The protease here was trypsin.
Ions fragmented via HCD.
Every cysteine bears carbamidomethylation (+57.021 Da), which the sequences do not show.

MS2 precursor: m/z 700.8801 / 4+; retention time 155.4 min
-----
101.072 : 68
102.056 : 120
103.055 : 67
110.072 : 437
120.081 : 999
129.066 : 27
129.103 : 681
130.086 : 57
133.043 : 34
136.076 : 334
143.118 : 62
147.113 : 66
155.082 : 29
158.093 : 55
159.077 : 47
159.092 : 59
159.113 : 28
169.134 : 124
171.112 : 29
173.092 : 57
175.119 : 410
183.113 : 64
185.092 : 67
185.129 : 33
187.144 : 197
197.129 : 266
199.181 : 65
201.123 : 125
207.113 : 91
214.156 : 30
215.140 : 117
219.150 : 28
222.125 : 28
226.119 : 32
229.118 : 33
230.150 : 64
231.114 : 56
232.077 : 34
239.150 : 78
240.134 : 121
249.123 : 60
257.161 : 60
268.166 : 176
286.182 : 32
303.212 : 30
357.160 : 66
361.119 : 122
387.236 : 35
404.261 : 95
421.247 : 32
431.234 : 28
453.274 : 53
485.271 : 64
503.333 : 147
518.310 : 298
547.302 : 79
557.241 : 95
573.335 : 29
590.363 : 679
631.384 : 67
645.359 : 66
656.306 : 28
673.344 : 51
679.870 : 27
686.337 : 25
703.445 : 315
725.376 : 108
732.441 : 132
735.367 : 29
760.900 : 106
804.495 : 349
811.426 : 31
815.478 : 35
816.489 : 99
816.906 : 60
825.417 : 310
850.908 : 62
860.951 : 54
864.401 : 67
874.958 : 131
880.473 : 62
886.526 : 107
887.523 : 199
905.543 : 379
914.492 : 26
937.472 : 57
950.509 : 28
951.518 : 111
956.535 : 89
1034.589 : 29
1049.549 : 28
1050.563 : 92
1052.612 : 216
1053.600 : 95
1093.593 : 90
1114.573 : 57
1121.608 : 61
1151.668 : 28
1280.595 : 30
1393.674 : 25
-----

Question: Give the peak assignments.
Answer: 175.12 (y1 +R), 303.21 (y2 +K), 404.26 (y3 +T), 503.33 (y4 +V), 590.36 (y5 +S), 703.45 (y6 +L), 804.50 (y7 +T), 905.54 (y8 +T), 453.27 (y8^2+), 1052.61 (y9 +F), 1151.67 (y10 +V), 257.16 (b2 +KQ), 485.27 (b4 +LD), 673.34 (b6 +ST), 956.54 (b9 +IGI), 1093.59 (b10 +H), 547.30 (b10^2+), 645.36 (b12^2+ +PV), 725.38 (b13^2+ +C), 760.90 (b14^2+ +A), 825.42 (b15^2+ +E), 874.96 (b16^2+ +V), 1049.55 (b19^2+ +FTT), 158.09 (y1-17), 286.18 (y2-17), 387.24 (y3-17), 573.34 (y5-17), 887.52 (y8-18), 1034.59 (y9-18), 914.49 (y16-17^2+), 239.15 (b2-18), 240.13 (b2-17), 816.91 (b15-17^2+), 143.12 (internal IG-28), 169.13 (internal PV-28), 171.11 (internal IG), 183.11 (internal LS-18), 187.14 (internal TI-28), 197.13 (internal PV), 201.12 (internal LS), 215.14 (internal TI), 229.12 (internal LD), 230.15 (internal TK), 231.11 (internal FT-18), 232.08 (internal CA), 249.12 (internal FT), 357.16 (internal PVC), 361.12 (internal CAE), 557.24 (internal PVCAE), 656.31 (internal PVCAEV), 101.07 (Imm-Q), 102.06 (Imm-E), 110.07 (Imm-H), 120.08 (Imm-F), 133.04 (Imm-C(cam))

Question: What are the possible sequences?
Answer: KQLDSTIGIHPVCAEVFTTLSVTKR
Match confidence: 99%

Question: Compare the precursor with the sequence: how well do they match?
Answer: Referenced to the computed m/z of 700.8811, the error is -1.4 ppm.

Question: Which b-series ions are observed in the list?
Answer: b2, b4, b6, b9, b10, b12, b13, b14, b15, b16 and b19.